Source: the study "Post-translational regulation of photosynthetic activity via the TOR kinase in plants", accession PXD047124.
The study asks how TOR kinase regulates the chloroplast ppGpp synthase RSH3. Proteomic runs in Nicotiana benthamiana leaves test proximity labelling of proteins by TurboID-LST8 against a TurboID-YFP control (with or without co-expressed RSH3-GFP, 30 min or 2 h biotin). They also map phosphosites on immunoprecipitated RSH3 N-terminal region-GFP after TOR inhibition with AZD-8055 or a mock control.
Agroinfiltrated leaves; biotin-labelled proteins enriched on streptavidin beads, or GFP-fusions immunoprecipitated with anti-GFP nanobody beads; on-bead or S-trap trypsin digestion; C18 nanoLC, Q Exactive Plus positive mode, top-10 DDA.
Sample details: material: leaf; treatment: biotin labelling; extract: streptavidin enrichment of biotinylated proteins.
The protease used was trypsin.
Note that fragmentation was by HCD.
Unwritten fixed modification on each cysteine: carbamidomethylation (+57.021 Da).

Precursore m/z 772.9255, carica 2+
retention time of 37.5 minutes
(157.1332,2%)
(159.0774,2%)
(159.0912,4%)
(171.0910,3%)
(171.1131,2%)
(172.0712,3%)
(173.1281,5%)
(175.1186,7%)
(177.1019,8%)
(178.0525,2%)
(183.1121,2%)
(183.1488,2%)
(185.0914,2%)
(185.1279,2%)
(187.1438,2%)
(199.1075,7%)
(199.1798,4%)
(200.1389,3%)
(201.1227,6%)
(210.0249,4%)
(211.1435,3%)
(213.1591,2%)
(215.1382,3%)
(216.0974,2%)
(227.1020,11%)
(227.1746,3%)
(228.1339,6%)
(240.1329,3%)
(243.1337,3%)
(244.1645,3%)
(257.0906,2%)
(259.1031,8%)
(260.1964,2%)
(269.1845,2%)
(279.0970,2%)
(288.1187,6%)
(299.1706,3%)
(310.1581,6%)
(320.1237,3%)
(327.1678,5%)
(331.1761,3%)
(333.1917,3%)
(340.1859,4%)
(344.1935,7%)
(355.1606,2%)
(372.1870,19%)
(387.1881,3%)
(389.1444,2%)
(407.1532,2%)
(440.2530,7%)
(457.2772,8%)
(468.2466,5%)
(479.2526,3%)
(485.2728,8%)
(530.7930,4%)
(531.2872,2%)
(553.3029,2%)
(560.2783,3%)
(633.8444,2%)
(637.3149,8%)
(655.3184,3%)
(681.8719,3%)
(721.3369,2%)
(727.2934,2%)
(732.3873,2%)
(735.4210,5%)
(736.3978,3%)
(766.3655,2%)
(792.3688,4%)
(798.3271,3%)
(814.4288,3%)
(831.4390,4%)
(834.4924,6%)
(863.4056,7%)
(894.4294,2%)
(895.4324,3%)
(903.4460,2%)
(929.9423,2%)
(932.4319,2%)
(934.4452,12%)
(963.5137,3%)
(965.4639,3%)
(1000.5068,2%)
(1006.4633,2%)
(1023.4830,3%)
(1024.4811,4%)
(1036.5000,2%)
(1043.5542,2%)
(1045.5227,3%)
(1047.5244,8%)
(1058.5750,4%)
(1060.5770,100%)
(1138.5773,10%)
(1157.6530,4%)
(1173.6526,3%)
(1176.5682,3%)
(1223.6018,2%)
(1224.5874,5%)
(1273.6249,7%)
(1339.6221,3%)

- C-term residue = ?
  Residue: arginine (R).

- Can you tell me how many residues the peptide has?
  Number of residues: 14.

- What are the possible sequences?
  LSGNIPEVTAQFLR, near certain

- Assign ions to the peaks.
  a(2) (173.1281) | y(1) (175.1186) | b(2)-H2O (183.1121) | b(2) (201.1227) | b(3)-H2O (240.1329) | int SGN (259.1031) | int IPE (340.1859) | a(4) (344.1935) | b(4)-NH3 (355.1606) | b(4) (372.1870) | a(5) (457.2772) | b(5)-NH3 (468.2466) | b(5) (485.2728) | y(9)^2+ (530.7930) | y(6) (735.4210) | y(7) (834.4924) | y(8) (963.5137) | y(9)-NH3 (1043.5542) | y(9) (1060.5770) | y(10) (1173.6526)
Probably mixed in: WSPELAAACEVWK (2+, m/z 773.87): y(2) (333.1917) | y(5) (721.3369) | y(6) (792.3688) | y(7) (863.4056) | y(8) (934.4452) | y(9) (1047.5244) | y(10) (1176.5682) | y(11) (1273.6249)